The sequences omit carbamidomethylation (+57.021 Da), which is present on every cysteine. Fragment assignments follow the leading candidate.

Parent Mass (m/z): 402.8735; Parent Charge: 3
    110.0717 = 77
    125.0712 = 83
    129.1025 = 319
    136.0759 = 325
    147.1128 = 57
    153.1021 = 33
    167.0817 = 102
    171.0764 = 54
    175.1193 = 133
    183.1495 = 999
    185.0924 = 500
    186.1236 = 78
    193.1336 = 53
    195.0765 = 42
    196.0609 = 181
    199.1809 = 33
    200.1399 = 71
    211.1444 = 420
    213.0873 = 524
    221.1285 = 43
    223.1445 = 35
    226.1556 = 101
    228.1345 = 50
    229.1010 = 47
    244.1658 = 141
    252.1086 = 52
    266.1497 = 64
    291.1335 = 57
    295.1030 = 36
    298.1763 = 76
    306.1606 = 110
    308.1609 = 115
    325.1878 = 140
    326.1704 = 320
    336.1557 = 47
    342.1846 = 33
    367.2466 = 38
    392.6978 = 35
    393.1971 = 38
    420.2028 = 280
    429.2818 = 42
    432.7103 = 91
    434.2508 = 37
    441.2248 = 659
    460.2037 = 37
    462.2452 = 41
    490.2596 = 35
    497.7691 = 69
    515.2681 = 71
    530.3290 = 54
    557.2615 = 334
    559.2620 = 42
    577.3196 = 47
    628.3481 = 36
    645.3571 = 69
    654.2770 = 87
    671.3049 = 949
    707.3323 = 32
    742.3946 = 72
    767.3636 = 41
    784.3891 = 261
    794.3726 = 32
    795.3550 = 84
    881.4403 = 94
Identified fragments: 175.1193 is y1; 306.1606 is y2; 420.2028 is y3; 557.2615 is y4; 671.3049 is y5; 336.1557 is y5^2+; 784.3891 is y6; 392.6978 is y6^2+; 881.4403 is y7; 441.2248 is y7^2+; 497.7691 is y8^2+; 213.0873 is b2; 326.1704 is b3; 654.2770 is y5-NH3; 767.3636 is y6-NH3; 432.7103 is y7-NH3^2+; 195.0765 is b2-H2O; 308.1609 is b3-H2O; 185.0924 is a2; 298.1763 is a3; 183.1495 is internal PI-CO; 200.1399 is internal LN-CO; 211.1444 is internal PI; 228.1345 is internal LN; 252.1086 is internal NH; 325.1878 is internal PLN; 462.2452 is internal PLNH; 707.3323 is internal PLNHNM; 110.0717 is immonium H
Match: DPIPLNHNMR - 99%
Chemical formula: C51H83N17O15S
Calculated mass: 1205.5975 Da
Intensity explained: 72%
Cleavages seen: 8 of 9
Measured neutral mass: 1205.599 Da
Stretches of unproven order: D1-P2

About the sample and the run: Sample origin: Homo sapiens. Fragment ions were generated by HCD.